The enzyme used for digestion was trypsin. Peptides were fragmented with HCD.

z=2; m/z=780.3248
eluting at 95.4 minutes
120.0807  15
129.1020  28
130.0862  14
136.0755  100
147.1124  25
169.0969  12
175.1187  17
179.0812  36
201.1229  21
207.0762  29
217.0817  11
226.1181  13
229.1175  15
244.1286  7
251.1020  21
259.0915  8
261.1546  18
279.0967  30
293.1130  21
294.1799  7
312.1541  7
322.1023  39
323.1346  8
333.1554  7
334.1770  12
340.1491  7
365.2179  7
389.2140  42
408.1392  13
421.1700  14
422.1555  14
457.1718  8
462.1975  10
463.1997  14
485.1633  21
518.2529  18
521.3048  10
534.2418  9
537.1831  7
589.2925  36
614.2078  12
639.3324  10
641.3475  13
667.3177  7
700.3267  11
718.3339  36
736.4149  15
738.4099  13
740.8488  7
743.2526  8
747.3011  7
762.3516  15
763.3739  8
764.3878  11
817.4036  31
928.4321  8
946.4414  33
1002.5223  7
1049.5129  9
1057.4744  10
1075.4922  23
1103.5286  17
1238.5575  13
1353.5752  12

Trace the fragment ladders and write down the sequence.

The neutral mass of the precursor (m/z 780.3248, 2+) is 1558.635 Da.

Beginning at water plus a proton (19.018), read the y ions from the C-terminus:
y1 147.1124: +128.0946 = K
y2 261.1546: +114.0422 = N
y? 389.2140: +128.0594 = a gap (could be Q, or A + G, in either order)
y? 518.2529: +129.0389 = E
y? 589.2925: +71.0396 = A
y? 718.3339: +129.0414 = E
y? 817.4036: +99.0697 = V
y? 946.4414: +129.0378 = E
y? 1075.4922: +129.0508 = E
y? 1238.5575: +163.0653 = Y
y? 1353.5752: +115.0177 = D
Going from the last y ion to the whole peptide (MH+): 206.07 = Y with the terminal +43.01

b ions read from the N-terminal end; the starting point is a proton (1.007):
b1 207.0762: +206.0689 = Y with the terminal +43.01
b2 322.1023: +115.0261 = D
b3 485.1633: +163.0610 = Y
b4 614.2078: +129.0445 = E
b5 743.2526: +129.0448 = E

Partial sequence: [+43.0058]-YDYEEVEAE{128.0594}NK.

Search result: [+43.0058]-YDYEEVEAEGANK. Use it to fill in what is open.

Gap 128.0594 -> GA (128.059)
Total: 1558.642 Da calculated, 1558.635 Da from the precursor.

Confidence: almost certain, 99%
Peaks accounted for:
- y1-H2O, 129.1020
- y1-NH3, 130.0862
- immonium Y, 136.0755
- y1, 147.1124
- a1, 179.0812
- internal EV-CO, 201.1229
- b1, 207.0762
- internal EV, 229.1175
- y2-NH3, 244.1286
- internal DY-CO, 251.1020
- internal EE, 259.0915
- y2, 261.1546
- internal DY, 279.0967
- internal YE, 293.1130
- b2, 322.1023
- y4, 389.2140
- internal DYE, 408.1392
- internal YEE, 422.1555
- a3, 457.1718
- b3, 485.1633
- y5, 518.2529
- internal DYEE, 537.1831
- y6, 589.2925
- b4, 614.2078
- y7-H2O, 700.3267
- y7, 718.3339
- b5, 743.2526
- y8, 817.4036
- y9-H2O, 928.4321
- y9, 946.4414
- y10-H2O, 1057.4744
- y10, 1075.4922
- y11, 1238.5575
- y12, 1353.5752